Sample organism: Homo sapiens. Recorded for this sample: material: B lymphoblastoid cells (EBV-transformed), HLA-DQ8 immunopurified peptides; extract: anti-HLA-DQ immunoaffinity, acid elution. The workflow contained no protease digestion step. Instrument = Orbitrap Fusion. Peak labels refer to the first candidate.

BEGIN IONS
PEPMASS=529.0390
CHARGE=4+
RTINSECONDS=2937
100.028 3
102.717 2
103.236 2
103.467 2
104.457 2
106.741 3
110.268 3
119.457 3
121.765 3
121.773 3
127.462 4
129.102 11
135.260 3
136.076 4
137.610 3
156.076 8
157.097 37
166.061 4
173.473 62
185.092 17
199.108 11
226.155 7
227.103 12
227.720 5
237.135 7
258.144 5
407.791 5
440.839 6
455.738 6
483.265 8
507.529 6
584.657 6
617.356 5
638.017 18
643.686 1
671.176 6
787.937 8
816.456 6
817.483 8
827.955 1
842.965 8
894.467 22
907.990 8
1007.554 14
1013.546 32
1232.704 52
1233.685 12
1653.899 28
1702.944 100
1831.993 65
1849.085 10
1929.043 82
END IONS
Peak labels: {"894.467": "y7+", "1007.554": "y8+ +I", "1232.704": "y10+ +PK", "787.937": "y13++ +TQL", "816.456": "y14++ +G", "1702.944": "y15+ +A", "1831.993": "y16+ +E", "1929.043": "y17+ +P", "643.686": "y17+++", "1013.546": "y18++ +P", "185.092": "b2+ +SP", "129.102": "y1-H2O+", "258.144": "y2-H2O+", "842.965": "y15-H2O++", "907.990": "y16-NH3++", "157.097": "a2+", "199.108": "int. PE-CO", "226.155": "int. PK", "227.103": "int. PE"}
ID: SPPEAGTQLPKIIFSRDEK (99%)
Molecular formula: C94H153N25O30 | Precursor error: +2.5 ppm | Intensity explained: 66% | Cleavages seen: 9 of 18 | Source protein: Protein GPR107 (GPR107, Q5VW38) | Organism: Homo sapiens | Observed mass: 2112.127 Da